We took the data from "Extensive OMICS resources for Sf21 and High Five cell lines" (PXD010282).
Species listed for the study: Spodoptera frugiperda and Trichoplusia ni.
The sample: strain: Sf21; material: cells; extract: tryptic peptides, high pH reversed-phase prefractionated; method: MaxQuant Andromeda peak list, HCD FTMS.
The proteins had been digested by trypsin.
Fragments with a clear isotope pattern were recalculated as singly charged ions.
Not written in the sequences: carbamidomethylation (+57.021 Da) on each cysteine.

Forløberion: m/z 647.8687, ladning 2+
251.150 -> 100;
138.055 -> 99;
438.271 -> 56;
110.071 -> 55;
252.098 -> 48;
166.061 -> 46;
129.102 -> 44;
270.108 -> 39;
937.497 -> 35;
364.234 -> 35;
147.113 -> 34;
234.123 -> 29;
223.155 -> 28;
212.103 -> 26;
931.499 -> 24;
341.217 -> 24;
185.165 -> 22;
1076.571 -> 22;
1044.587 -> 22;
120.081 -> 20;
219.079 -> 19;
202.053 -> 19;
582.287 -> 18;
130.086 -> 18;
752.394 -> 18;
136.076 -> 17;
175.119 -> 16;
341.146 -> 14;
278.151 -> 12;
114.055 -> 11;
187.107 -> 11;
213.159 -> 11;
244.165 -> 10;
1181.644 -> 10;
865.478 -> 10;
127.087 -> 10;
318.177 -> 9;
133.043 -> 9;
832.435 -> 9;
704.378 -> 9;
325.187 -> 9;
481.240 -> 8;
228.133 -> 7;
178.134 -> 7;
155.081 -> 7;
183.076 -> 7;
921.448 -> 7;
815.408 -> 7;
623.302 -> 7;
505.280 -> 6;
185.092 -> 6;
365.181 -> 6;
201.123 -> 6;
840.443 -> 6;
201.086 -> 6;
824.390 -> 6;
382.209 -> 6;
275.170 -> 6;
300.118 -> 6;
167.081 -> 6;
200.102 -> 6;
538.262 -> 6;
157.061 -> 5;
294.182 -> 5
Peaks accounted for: 147.113 (y1 +K), 278.151 (y2 +M), 505.280 (y4 +NL), 704.378 (y6 +AQ), 832.435 (y7 +Q), 931.499 (y8 +V), 1044.587 (y9 +L), 1181.644 (y10 +H), 251.150 (b2 +IH), 364.234 (b3 +L), 129.102 (y1-H2O), 130.086 (y1-NH3), 815.408 (y7-NH3), 223.155 (a2), 341.217 (internal LVQ), 110.071 (imm H)
Suggested sequence: IHLVQAQNLMK
Confidence: 0.99
Competing matches: none
Elemental formula: C57H99N17O15S
Calculated monoisotopic mass: 1293.7227 Da
Share of listed intensity explained: 36%
Bonds covered: 8 of 10
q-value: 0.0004
Neutral mass: 1293.723 Da
Order taken from the database: A6-Q7, N8-L9